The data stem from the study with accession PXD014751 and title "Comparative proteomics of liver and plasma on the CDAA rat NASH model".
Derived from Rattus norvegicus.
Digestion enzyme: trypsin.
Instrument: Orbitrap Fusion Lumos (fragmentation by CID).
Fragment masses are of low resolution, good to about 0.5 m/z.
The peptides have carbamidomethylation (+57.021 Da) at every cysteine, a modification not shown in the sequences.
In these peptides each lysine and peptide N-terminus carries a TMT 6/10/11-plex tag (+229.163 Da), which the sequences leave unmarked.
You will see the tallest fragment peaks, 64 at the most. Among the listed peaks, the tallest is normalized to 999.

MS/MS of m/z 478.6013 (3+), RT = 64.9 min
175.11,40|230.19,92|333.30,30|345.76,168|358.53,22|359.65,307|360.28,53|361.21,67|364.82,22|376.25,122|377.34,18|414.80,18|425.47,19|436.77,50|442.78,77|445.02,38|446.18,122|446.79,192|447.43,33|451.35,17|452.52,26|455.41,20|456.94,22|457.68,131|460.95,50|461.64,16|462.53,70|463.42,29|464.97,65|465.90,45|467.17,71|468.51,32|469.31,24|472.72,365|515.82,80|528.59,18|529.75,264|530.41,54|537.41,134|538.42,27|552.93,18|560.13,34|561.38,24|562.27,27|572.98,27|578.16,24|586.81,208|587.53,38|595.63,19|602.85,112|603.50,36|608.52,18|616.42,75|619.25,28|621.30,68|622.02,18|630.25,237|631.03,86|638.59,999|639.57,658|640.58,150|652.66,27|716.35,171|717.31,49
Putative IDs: {"MKPGGENSR": "99%"}
Elemental formula: C54[13C]8H106N16[15N]2O18S; Monoisotopic mass: 1432.7862 Da; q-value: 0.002; Protein match: Sterol carrier protein 2 (Scp2, P11915); Protein's organism: Rattus norvegicus; Order taken from the database: G5-E6
Assigned peaks: 175.11 -> y1, 376.25 -> y3, 562.27 -> y5, 619.25 -> y6, 716.35 -> y7, 537.41 -> y8++, 361.21 -> b1, 359.65 -> b2++, 529.75 -> b6++, 586.81 -> b7++, 630.25 -> b8++, 333.30 -> a1, 472.72 -> precursor-H2O+++, 377.34 -> y3 13C, 717.31 -> y7 13C